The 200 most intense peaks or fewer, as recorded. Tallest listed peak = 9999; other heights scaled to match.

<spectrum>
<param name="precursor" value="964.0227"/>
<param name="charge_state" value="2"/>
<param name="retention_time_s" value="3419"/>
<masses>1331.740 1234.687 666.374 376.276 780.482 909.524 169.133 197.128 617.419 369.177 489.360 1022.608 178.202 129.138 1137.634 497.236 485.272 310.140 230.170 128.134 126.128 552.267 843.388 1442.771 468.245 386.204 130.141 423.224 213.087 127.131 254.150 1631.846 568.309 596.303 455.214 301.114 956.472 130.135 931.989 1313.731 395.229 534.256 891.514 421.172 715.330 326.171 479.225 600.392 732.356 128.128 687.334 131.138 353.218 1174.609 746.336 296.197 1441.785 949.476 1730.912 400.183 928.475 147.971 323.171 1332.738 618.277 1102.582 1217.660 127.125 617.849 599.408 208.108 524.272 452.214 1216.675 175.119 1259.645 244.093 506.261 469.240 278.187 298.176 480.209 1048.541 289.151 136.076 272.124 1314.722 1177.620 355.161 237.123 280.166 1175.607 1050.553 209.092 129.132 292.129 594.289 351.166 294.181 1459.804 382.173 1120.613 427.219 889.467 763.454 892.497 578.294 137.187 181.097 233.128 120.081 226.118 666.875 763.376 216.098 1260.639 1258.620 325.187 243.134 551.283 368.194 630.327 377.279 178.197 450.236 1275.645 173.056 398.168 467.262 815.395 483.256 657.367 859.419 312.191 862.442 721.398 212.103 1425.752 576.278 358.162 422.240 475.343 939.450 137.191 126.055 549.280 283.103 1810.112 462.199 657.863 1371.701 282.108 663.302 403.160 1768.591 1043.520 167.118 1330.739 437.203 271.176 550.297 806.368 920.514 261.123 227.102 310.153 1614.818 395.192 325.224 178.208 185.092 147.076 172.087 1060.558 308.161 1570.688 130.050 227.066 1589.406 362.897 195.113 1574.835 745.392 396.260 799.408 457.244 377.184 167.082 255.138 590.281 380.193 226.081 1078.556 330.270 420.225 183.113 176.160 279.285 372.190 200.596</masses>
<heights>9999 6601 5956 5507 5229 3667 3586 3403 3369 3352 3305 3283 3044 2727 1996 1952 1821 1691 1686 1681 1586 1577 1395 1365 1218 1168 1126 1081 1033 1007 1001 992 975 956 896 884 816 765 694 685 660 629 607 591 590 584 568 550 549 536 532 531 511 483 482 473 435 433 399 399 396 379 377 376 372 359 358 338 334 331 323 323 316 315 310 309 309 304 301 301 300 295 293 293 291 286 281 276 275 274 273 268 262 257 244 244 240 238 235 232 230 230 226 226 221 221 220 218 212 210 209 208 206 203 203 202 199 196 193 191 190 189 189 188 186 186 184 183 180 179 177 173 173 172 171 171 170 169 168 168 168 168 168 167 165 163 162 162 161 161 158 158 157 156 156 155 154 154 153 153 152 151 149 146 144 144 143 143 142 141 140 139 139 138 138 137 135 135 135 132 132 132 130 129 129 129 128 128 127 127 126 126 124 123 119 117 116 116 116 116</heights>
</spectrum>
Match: VPVGDQPPDIEYQIK[TMT6plex] (prob. 0.99)
PTMs: a TMT 6/10/11-plex tag on K15; Matched intensity: 77%; Bonds covered: 13 of 14; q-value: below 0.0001; Protein's organism: Mus musculus; Neutral mass: 1926.031 Da
Annotated peaks: 376.276 -> y1, 489.360 -> y2, 617.419 -> y3, 780.482 -> y4, 909.524 -> y5, 1022.608 -> y6, 1137.634 -> y7, 1234.687 -> y8, 617.849 -> y8²⁺, 1331.740 -> y9, 666.374 -> y9²⁺, 1459.804 -> y10, 1574.835 -> y11, 1631.846 -> y12, 1730.912 -> y13, 197.128 -> b2, 296.197 -> b3, 353.218 -> b4, 468.245 -> b5, 596.303 -> b6, 599.408 -> y3-H2O, 600.392 -> y3-NH3, 763.454 -> y4-NH3, 891.514 -> y5-H2O, 892.497 -> y5-NH3, 1120.613 -> y7-NH3, 1216.675 -> y8-H2O, 1217.660 -> y8-NH3, 1313.731 -> y9-H2O, 657.367 -> y9-H2O²⁺, 1441.785 -> y10-H2O, 1442.771 -> y10-NH3, 721.398 -> y10-H2O²⁺, 1614.818 -> y12-NH3, 278.187 -> b3-H2O, 450.236 -> b5-H2O, 578.294 -> b6-H2O, 169.133 -> a2, 325.224 -> a4, 568.309 -> a6, 167.118 -> int PP-CO, 173.056 -> int GD, 185.092 -> int PD-CO, 195.113 -> int PP, 213.087 -> int PD, 216.098 -> int DQ-CO, 226.118 -> int QP, 243.134 -> int IE, 244.093 -> int DQ, 254.150 -> int PVG, 272.124 -> int VGD, 292.129 -> int YQ, 301.114 -> int GDQ, 310.140 -> int PPD, 323.171 -> int QPP, 326.171 -> int PDI, 358.162 -> int DIE, 369.177 -> int PVGD, 398.168 -> int GDQP, 400.183 -> int VGDQ, 403.160 -> int EYQ-H2O, 421.172 -> int EYQ, 423.224 -> int PPDI, 455.214 -> int PDIE, 497.236 -> int PVGDQ, 534.256 -> int IEYQ, 552.267 -> int PPDIE, 594.289 -> int PVGDQP, 618.277 -> int PDIEY, 715.330 -> int PPDIEY, 746.336 -> int PDIEYQ, 136.076 -> immonium Y, 230.170 -> intact tag, 126.128 -> tag reporter, 127.125 -> tag reporter, 127.131 -> tag reporter, 128.128 -> tag reporter, 128.134 -> tag reporter, 129.132 -> tag reporter, 129.138 -> tag reporter, 130.135 -> tag reporter, 130.141 -> tag reporter, 131.138 -> tag reporter, 377.279 -> y1+i, 657.863 -> y9-H2O²⁺+i, 666.875 -> y9²⁺+i, 1332.738 -> y9+i

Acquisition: Organism of origin: Mus musculus. The proteins underwent trypsin digestion. Data were collected with HCD fragmentation on Orbitrap Fusion Lumos.